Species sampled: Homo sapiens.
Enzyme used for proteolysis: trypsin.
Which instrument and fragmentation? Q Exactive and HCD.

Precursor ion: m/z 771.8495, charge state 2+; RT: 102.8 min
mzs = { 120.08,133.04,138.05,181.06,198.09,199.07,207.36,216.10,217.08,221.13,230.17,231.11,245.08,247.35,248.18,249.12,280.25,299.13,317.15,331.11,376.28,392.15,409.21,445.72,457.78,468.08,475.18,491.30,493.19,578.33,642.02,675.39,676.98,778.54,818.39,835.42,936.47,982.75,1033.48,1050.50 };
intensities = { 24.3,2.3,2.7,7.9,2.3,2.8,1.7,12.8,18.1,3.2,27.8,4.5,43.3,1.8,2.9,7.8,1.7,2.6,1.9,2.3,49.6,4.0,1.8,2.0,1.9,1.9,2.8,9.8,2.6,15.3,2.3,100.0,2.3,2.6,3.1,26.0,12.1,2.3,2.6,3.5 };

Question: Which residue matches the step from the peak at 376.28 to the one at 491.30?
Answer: The separation is 115.02, consistent with aspartate (D) at residue mass 115.03.

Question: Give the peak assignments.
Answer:
120.08: immonium F
133.04: immonium C(cam)
198.09: int(TN-H2O)
216.10: int(TN)
217.08: a2
221.13: int(FT-CO)
230.17: whole tag
231.11: int(FT-H2O)
245.08: b2
249.12: int(FT)
299.13: int(TNT-H2O)
317.15: int(TNT)
376.28: y1
392.15: b3
409.21: y5-H2O++
475.18: b4-H2O
491.30: y2
493.19: b4
578.33: y3
675.39: y4
818.39: y5-NH3
835.42: y5
936.47: y6
1033.48: y7-NH3
1050.50: y7

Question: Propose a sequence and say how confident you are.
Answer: DEFTNTC(cam)PSDK(tmt)
How sure: high

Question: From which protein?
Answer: Chloride intracellular channel protein 4 (CLIC4, Q9Y696), residues 228 to 238.

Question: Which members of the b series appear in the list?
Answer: b2, b3 and b4.

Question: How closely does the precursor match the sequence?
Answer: We calculate m/z 771.8508, so the error is -1.7 ppm.

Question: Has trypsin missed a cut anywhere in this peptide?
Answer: No missed sites.